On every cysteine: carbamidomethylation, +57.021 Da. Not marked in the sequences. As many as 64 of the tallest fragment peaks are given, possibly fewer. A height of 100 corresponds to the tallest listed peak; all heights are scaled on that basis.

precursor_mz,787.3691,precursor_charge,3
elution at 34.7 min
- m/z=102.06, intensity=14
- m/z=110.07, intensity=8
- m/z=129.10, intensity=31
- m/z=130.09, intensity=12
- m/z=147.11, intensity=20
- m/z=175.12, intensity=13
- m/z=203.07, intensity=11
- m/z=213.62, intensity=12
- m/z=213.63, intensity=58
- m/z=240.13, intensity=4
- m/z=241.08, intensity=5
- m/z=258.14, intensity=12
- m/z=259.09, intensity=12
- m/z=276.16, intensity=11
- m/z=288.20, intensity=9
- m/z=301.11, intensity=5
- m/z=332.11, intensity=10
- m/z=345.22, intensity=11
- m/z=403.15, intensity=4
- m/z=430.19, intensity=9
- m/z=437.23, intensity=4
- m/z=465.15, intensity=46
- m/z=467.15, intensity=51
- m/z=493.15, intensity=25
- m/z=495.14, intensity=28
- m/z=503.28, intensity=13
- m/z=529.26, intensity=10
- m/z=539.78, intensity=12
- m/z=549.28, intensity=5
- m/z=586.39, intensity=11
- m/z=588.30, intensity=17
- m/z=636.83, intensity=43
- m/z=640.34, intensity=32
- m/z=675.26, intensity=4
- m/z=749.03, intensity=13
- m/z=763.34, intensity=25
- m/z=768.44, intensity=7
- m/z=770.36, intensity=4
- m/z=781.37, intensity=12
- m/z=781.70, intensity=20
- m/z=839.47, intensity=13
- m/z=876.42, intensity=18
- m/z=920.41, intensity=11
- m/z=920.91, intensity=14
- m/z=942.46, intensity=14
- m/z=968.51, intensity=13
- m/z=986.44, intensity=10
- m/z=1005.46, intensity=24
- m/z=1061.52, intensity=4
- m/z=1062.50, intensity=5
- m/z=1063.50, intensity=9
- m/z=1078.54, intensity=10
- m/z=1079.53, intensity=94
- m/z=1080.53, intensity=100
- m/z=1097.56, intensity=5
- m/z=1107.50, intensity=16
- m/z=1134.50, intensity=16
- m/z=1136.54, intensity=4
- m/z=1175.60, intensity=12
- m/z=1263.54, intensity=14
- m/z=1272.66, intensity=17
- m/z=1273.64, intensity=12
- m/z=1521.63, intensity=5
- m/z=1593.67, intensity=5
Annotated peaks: 102.06 = immonium E; 110.07 = immonium H; 129.10 = y1-H2O; 130.09 = y1-NH3; 147.11 = y1; 203.07 = b2; 241.08 = EE-H2O internal; 258.14 = y2-H2O; 259.09 = EE internal; 276.16 = y2; 503.28 = y4; 549.28 = y9(2+); 640.34 = y5; 749.03 = y18(3+); 763.34 = b6; 768.44 = y6; 781.37 = parent-H2O(3+); 781.70 = parent-NH3(3+); 839.47 = y7; 876.42 = b7; 920.41 = b15-H2O(2+); 920.91 = b15-NH3(2+); 968.51 = y8; 986.44 = b16(2+); 1005.46 = b8; 1079.53 = y17(2+); 1080.53 = y9-NH3; 1097.56 = y9; 1107.50 = b18(2+); 1134.50 = b9; 1263.54 = b10; 1521.63 = b12
Shortlist:
#1 N(deam)SFREQLEEEEEAKHNLEK | fairly high
Monoisotopic mass: 2359.0928 Da
Matched intensity: 56%
From protein: Myosin-9 (MYH9, P35579)
Residues: 1339-1357
Taxon: Homo sapiens
Neutral mass: 2359.085 Da
Stretches of unproven order: F3-Q6

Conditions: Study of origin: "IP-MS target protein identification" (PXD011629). Recorded for this sample: material: SDS-PAGE gel band of immunoprecipitate; treatment: immunoprecipitation with monoclonal antibody; extract: antibody pull-down, in-gel digest. Proteolytic enzyme: trypsin. The fragments were produced by HCD.